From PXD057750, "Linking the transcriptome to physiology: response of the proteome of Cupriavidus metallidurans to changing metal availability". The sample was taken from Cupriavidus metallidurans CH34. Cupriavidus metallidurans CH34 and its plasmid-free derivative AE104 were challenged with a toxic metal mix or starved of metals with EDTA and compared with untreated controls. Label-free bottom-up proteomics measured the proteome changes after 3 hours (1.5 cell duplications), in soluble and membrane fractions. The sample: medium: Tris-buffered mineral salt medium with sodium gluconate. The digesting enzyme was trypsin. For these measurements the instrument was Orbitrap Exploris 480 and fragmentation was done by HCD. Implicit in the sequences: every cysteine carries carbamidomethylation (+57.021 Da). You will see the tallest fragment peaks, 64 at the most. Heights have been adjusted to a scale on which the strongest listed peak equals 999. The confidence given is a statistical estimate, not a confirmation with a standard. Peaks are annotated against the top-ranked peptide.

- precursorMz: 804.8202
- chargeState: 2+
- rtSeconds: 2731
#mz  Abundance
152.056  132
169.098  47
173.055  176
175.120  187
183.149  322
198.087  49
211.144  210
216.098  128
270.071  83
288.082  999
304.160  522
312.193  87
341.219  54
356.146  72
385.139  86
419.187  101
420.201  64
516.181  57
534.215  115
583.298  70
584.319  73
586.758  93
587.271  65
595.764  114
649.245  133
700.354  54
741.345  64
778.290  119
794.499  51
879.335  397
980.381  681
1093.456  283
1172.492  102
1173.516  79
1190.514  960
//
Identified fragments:
175.120,y1
304.160,y2
419.187,y3
534.215,y4
649.245,y5
778.290,y6
879.335,y7
980.381,y8
1093.456,y9
1190.514,y10
595.764,y10(2+)
173.055,b2
288.082,b3
516.181,b5
1172.492,y10-H2O
586.758,y10-H2O(2+)
270.071,b3-H2O
183.149,int(PL-CO)
211.144,int(PL)
312.193,int(PLT)
Hits: {"DGDMPLTTEDDDER": 0.99}
Formula: C62H97N17O31S; Calculated mass: 1607.6257 Da; Intensity explained: 84%; Bonds covered: 12 of 13; From protein: Transcriptional regulator (ScpB/YpuH-like) (Rmet_2035, Q1LLR2); Protein positions: 286-299; Organism: Cupriavidus metallidurans; Stretches of unproven order: D1-G2